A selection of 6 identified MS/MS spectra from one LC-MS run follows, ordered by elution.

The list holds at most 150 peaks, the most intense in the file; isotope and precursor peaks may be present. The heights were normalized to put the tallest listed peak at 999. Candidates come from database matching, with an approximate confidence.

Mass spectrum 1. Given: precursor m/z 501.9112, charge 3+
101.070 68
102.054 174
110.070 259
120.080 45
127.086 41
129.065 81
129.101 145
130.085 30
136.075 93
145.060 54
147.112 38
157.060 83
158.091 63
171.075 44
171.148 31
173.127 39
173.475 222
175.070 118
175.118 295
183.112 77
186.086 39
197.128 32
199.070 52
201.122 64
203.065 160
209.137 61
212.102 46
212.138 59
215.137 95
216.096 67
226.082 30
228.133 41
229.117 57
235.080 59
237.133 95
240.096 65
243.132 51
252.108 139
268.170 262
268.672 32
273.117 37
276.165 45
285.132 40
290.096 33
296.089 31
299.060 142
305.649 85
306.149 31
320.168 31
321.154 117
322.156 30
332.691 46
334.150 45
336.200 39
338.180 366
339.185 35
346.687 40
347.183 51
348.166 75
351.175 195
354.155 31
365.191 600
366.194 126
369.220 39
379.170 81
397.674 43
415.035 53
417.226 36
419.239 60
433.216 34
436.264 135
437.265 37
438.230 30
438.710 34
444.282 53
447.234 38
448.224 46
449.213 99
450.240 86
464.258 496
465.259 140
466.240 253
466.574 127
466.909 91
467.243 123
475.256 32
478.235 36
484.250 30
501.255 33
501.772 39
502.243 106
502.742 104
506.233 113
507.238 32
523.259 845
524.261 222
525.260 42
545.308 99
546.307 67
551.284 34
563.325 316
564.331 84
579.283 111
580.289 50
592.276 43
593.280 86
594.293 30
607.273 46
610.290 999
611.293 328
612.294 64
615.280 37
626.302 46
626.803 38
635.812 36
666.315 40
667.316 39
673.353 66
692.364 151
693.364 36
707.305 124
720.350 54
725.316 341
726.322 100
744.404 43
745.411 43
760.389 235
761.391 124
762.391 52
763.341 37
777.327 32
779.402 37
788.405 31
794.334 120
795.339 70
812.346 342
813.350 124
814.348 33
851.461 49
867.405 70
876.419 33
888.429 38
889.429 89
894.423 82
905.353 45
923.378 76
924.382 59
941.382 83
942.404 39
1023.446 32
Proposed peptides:
1. INHVVESDSGQYR (secure)
Peak assignments: 101.070 immonium Q; 102.054 immonium E; 110.070 immonium H; 136.075 immonium Y; 145.060 internal SG; 158.091 y1-NH3+; 175.070 internal SD-CO; 175.118 y1+; 186.086 internal GQ; 201.122 internal VE-CO; 203.065 internal SD; 209.137 internal HV-CO; 228.133 b2+; 229.117 internal VE; 237.133 internal HV; 252.108 internal NH; 273.117 internal SGQ; 290.096 internal SDS; 305.649 y5++; 306.149 y5++ iso1; 320.168 y2-H2O+; 321.154 y2-NH3+; 322.156 y2-NH3+ iso1; 336.200 internal HVV; 338.180 y2+; 339.185 y2+ iso1; 346.687 b6++; 347.183 b3-H2O+; 348.166 b3-NH3+; 351.175 internal NHV; 354.155 y6-H2O++; 365.191 b3+; 366.194 b3+ iso1; 397.674 y7-H2O++; 436.264 a4+; 437.265 a4+ iso1; 438.710 b8-H2O++; 447.234 b4-NH3+; 448.224 y3-H2O+; 449.213 y3-NH3+; 450.240 internal NHVV; 464.258 b4+; 465.259 b4+ iso1; 466.240 y3+; 467.243 y3+ iso1; 506.233 y4-NH3+; 507.238 y4-NH3+ iso1; 523.259 y4+; 524.261 y4+ iso1; 525.260 y4+ iso2; 563.325 b5+; 564.331 b5+ iso1; 592.276 y5-H2O+; 610.290 y5+; 611.293 y5+ iso1; 612.294 y5+ iso2; 692.364 b6+; 693.364 b6+ iso1; 707.305 y6-H2O+; 725.316 y6+; 726.322 y6+ iso1; 779.402 b7+; 794.334 y7-H2O+; 795.339 y7-H2O+ iso1; 812.346 y7+; 813.350 y7+ iso1; 814.348 y7+ iso2; 876.419 b8-H2O+; 894.423 b8+; 923.378 y8-H2O+; 924.382 y8-H2O+ iso1; 941.382 y8+

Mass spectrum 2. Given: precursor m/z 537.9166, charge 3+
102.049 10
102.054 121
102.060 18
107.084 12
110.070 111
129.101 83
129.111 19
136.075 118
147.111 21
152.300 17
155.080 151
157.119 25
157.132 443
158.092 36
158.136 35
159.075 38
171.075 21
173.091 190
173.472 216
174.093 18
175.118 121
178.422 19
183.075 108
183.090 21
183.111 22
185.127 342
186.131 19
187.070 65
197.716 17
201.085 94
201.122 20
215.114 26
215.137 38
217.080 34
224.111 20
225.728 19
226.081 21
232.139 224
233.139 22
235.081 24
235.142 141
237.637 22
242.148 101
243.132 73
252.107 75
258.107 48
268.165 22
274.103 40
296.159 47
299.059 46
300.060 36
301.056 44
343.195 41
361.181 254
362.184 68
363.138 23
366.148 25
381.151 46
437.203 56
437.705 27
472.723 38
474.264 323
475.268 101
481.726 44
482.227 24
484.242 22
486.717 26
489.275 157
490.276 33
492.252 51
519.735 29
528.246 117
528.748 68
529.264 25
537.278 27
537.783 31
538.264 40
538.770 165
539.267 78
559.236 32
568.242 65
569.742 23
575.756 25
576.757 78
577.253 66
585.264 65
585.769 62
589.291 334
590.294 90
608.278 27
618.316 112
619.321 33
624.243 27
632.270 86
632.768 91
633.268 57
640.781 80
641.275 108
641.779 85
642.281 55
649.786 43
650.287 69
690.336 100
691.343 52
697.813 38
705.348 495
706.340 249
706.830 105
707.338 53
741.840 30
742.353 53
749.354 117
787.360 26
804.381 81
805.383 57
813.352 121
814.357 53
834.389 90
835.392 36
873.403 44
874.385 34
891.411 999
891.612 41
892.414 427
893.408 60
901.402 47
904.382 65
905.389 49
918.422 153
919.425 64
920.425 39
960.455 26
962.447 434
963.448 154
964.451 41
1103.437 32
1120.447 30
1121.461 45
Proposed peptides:
1. EALENHNNTDIEGR (secure)
Peak assignments: 102.054 a1+; 110.070 immonium H; 158.092 y1-NH3+; 173.091 a2+; 174.093 a2+ iso1; 175.118 y1+; 183.075 b2-H2O+; 201.085 b2+; 215.114 y2-NH3+; 232.139 y2+; 233.139 y2+ iso1; 237.637 y4++; 296.159 b3-H2O+; 361.181 y3+; 362.184 y3+ iso1; 363.138 internal ENH-H2O; 366.148 internal NHN; 381.151 internal ENH; 474.264 y4+; 475.268 y4+ iso1; 519.735 y9-NH3++; 528.246 y9++; 528.748 y9++ iso1; 569.742 b10++; 576.757 y10-NH3++; 577.253 y10-NH3++ iso1; 585.264 y10++; 585.769 y10++ iso1; 589.291 y5+; 590.294 y5+ iso1; 640.781 y11-H2O++; 641.275 y11-NH3++; 641.779 y11-NH3++ iso1; 642.281 y11-NH3++ iso2; 649.786 y11++; 690.336 y6+; 691.343 y6+ iso1; 697.813 y12-NH3++; 741.840 y13++; 787.360 y7-NH3+; 804.381 y7+; 805.383 y7+ iso1; 901.402 y8-NH3+; 904.382 b8-H2O+; 905.389 b8-H2O+ iso1; 918.422 y8+; 919.425 y8+ iso1; 920.425 y8+ iso2; 1120.447 b10-H2O+

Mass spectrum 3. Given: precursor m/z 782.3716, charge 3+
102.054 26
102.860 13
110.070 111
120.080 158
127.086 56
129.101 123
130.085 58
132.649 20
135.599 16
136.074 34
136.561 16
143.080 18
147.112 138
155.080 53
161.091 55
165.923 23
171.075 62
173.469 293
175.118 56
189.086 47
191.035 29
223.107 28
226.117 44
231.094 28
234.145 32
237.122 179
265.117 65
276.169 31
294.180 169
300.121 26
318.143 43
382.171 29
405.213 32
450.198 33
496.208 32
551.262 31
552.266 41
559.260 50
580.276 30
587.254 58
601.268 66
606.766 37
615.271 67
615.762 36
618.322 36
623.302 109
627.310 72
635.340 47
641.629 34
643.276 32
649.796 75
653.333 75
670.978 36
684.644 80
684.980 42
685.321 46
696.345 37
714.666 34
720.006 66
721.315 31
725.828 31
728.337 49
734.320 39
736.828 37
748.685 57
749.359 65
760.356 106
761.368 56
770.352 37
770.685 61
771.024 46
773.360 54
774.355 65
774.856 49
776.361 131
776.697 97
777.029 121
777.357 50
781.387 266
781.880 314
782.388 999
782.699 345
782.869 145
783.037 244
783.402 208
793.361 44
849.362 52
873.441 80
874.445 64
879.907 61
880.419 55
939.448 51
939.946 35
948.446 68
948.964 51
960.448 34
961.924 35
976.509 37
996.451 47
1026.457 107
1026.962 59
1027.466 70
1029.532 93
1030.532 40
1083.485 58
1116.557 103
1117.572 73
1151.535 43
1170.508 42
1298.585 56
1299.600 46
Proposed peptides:
1. TSFNHFDKDHSGVLHAEEFK (secure)
Peak assignments: 102.054 immonium E; 110.070 immonium H; 120.080 immonium F; 129.101 y1-H2O+; 130.085 y1-NH3+; 147.112 y1+; 161.091 a2+; 171.075 b2-H2O+; 189.086 b2+; 276.169 y2-H2O+; 294.180 y2+; 318.143 b3-H2O+; 405.213 y3-H2O+; 450.198 b4+; 552.266 y4+; 559.260 a5+; 587.254 b5+; 606.766 b10-NH3++; 615.271 b10++; 618.322 y11-H2O++; 623.302 y5+; 627.310 y11++; 734.320 b6+; 736.828 b13++; 748.685 y19+++; 760.356 y6+; 776.361 precursor-H2O+++; 776.697 precursor-H2O+++ iso1; 777.029 precursor-H2O+++ iso2; 777.357 precursor-H2O+++ iso3; 793.361 b14++; 849.362 b7+; 873.441 y7+; 874.445 y7+ iso1; 879.907 y15++; 939.448 y16-H2O++; 939.946 y16-H2O++ iso1; 948.446 y16++; 961.924 b17++; 996.451 y17-H2O++; 1026.457 b18++; 1026.962 b18++ iso1; 1027.466 b18++ iso2; 1029.532 y9+; 1030.532 y9+ iso1; 1116.557 y10+

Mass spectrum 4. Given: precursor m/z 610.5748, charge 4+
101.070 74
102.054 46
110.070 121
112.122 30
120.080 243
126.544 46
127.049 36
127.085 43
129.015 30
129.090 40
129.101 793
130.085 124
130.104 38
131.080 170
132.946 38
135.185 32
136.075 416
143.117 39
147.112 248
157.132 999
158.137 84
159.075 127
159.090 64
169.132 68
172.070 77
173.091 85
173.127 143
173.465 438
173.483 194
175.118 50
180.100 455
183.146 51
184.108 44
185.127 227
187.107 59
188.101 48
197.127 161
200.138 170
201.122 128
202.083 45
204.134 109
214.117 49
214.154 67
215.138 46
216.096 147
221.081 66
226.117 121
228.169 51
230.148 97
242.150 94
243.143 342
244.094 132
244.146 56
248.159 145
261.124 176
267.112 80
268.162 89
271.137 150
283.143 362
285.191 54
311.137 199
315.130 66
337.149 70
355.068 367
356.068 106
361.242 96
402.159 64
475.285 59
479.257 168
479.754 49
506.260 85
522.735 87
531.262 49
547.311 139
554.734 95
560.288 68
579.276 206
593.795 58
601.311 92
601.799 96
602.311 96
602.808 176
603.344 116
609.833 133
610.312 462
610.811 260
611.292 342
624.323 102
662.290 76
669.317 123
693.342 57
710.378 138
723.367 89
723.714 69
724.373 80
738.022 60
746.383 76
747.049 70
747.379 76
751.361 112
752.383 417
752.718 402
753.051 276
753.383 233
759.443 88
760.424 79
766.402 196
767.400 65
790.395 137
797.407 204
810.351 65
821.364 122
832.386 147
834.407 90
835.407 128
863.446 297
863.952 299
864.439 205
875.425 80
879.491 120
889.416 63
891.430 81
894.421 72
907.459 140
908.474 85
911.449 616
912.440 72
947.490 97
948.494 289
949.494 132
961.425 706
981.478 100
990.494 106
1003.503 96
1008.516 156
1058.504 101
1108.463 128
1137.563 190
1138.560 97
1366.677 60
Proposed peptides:
1. ALSAENKPYVTKEELYQNLTK (secure)
Peak assignments: 101.070 immonium Q; 102.054 immonium E; 129.101 y1-H2O+; 130.085 y1-NH3+; 130.104 y1-H2O+ iso1; 136.075 immonium Y; 147.112 y1+; 157.132 a2+; 158.137 a2+ iso1; 185.127 b2+; 230.148 y2-H2O+; 248.159 y2+; 315.130 internal AEN; 361.242 y3+; 402.159 internal SAEN; 475.285 y4+; 560.288 y9-H2O++; 603.344 y5+; 624.323 y10-H2O++; 723.367 y18+++; 752.383 y19+++; 752.718 y19+++ iso1; 753.051 y19+++ iso2; 753.383 y19+++ iso3; 766.402 y6+; 767.400 y6+ iso1; 863.446 y14++; 863.952 y14++ iso1; 879.491 y7+; 1008.516 y8+; 1137.563 y9+; 1138.560 y9+ iso1
Probable second peptide in the scan: LM[+15.9949]EYYEMVK, charge 2, m/z 611.28; its peaks: 261.124 b2+; 506.260 y4+; 832.386 y6+; 961.425 y7+; 1108.463 y8+

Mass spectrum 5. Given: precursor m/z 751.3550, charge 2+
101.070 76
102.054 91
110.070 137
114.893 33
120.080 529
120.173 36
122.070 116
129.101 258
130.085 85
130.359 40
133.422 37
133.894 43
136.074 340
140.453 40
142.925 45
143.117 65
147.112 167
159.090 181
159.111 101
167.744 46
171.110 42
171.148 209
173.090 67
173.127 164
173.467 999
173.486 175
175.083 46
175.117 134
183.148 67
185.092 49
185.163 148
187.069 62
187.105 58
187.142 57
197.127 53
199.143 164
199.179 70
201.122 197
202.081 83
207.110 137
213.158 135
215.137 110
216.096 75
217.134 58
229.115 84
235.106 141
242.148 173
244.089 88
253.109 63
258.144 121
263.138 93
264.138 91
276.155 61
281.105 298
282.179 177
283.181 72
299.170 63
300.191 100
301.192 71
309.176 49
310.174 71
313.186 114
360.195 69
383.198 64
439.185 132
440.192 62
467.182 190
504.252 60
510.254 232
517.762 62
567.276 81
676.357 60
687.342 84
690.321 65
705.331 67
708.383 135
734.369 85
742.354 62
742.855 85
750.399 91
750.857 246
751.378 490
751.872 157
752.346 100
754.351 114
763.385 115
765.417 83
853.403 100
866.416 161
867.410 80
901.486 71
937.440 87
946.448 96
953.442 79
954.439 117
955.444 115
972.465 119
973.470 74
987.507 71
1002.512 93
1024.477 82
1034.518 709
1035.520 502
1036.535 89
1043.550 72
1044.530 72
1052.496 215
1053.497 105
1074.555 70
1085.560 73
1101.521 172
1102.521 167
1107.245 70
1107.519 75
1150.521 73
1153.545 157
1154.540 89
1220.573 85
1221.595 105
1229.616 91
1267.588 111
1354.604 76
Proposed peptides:
1. FSNTWDQISFEK (secure)
Peak assignments: 101.070 immonium Q; 102.054 immonium E; 120.080 immonium F; 129.101 y1-H2O+; 130.085 y1-NH3+; 147.112 y1+; 159.090 immonium W; 207.110 a2+; 235.106 b2+; 258.144 y2-H2O+; 276.155 y2+; 510.254 y4+; 734.369 y6-NH3+; 866.416 y7+; 1052.496 y8+; 1053.497 y8+ iso1; 1153.545 y9+; 1154.540 y9+ iso1; 1267.588 y10+

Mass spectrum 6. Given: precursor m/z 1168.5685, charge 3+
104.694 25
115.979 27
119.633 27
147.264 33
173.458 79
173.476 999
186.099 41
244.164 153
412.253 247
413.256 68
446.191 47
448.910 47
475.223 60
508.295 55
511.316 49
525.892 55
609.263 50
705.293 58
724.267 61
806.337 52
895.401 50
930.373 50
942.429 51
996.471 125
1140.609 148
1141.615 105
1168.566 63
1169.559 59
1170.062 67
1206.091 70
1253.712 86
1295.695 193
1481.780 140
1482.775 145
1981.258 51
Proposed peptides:
1. SQTEYDVAVTPVYDEGPGNPMLGSAVTDVVPAPK (probable)
Peak assignments: 244.164 y2+; 412.253 y4+; 413.256 y4+ iso1; 446.191 b4+; 511.316 y5+; 609.263 b5+; 724.267 b6+; 1140.609 y12+; 1141.615 y12+ iso1; 1168.566 precursor+++; 1253.712 y13+; 1481.780 y15+; 1482.775 y15+ iso1

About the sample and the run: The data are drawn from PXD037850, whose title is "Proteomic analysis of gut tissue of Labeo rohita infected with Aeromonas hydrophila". The biological source of the sample is Labeo rohita. Experimental condition: material: intestine tissue; treatment: vehicle (PBS injection); time: 48 hours post infection. Digested with trypsin. Acquired on Orbitrap Fusion with HCD.